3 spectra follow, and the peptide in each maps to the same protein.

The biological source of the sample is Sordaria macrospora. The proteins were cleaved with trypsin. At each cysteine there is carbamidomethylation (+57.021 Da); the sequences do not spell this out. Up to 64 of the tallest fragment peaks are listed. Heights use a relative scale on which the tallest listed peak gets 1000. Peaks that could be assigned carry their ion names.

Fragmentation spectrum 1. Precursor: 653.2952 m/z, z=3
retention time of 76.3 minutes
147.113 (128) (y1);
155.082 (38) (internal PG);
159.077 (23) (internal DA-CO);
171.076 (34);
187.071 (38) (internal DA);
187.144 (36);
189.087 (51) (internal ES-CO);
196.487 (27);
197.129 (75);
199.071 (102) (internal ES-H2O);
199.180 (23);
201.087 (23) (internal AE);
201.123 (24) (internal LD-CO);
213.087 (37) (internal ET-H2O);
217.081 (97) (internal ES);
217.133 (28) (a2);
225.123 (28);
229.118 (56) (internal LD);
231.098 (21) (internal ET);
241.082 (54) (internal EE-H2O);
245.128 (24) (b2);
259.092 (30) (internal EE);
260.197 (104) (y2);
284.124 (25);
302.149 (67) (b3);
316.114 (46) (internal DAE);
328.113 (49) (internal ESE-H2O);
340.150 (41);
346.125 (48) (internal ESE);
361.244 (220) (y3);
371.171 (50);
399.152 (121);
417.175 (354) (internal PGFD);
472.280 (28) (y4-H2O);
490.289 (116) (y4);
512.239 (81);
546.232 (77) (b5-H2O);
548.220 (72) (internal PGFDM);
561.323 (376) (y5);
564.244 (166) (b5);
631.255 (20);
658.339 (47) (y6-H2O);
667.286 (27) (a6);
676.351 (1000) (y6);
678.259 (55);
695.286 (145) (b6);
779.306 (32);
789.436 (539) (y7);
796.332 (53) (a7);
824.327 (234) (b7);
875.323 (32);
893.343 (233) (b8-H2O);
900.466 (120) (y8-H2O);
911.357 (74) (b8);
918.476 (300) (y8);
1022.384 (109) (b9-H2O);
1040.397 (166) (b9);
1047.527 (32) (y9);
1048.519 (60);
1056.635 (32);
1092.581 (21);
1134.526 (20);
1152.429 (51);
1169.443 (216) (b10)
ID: FPGFDMESEELDAETLK (confidence 98%)

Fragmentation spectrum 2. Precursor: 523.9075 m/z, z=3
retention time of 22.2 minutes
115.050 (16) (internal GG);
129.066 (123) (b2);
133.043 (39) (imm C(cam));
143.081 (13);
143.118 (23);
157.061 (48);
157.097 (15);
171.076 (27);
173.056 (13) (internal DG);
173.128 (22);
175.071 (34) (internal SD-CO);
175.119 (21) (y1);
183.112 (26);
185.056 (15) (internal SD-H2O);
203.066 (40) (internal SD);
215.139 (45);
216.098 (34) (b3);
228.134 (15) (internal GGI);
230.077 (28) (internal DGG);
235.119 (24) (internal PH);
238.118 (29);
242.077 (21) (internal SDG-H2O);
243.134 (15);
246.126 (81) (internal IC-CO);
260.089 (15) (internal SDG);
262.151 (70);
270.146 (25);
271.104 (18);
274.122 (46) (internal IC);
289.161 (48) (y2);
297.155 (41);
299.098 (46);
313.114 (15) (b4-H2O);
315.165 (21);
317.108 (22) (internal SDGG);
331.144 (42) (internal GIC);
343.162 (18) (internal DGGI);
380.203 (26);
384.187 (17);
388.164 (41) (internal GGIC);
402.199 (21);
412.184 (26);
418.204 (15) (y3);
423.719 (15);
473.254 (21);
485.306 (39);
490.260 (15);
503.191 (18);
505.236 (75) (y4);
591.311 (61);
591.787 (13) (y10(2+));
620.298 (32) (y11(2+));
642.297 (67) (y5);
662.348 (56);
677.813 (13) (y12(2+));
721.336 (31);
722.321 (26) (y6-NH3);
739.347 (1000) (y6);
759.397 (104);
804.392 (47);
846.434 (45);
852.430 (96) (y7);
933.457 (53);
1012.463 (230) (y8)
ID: GASDGGICIPHSENR (confidence 99%)

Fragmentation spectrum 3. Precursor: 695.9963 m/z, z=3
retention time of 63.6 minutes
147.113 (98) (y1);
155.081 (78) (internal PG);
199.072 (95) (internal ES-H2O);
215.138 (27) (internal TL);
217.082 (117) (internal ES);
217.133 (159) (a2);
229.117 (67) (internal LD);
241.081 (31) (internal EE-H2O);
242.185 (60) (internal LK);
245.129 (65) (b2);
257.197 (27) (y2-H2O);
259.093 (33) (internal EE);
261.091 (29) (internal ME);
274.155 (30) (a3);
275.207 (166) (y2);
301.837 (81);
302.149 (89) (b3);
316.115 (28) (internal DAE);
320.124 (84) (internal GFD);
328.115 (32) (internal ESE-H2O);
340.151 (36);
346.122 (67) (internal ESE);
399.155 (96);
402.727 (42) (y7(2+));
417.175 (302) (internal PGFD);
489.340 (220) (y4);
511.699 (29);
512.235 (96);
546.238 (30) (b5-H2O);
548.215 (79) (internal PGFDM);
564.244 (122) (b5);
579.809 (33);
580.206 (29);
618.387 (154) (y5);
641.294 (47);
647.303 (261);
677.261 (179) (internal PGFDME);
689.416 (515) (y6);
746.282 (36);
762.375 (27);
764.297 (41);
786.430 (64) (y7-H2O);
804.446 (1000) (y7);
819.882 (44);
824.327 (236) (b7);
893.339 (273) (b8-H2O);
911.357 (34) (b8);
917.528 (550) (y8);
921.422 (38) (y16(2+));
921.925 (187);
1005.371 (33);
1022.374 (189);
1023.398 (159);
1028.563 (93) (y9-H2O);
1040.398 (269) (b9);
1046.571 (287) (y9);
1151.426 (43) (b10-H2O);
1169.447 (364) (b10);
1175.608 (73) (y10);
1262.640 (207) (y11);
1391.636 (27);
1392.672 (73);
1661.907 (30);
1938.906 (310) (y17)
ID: FPGFDMESEELDAETLKK (confidence 99%)

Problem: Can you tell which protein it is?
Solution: Large ribosomal subunit protein uL18 C-terminal eukaryotes domain-containing protein (SMACR_05557, A0A8S8ZYM3).

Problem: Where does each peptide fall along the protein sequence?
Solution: GASDGGICIPHSENR (3-17), FPGFDMESEELDAETLK (18-34), FPGFDMESEELDAETLKK (18-35).

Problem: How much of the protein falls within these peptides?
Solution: The sequence coverage is 33 of 136 residues, equal to 24%.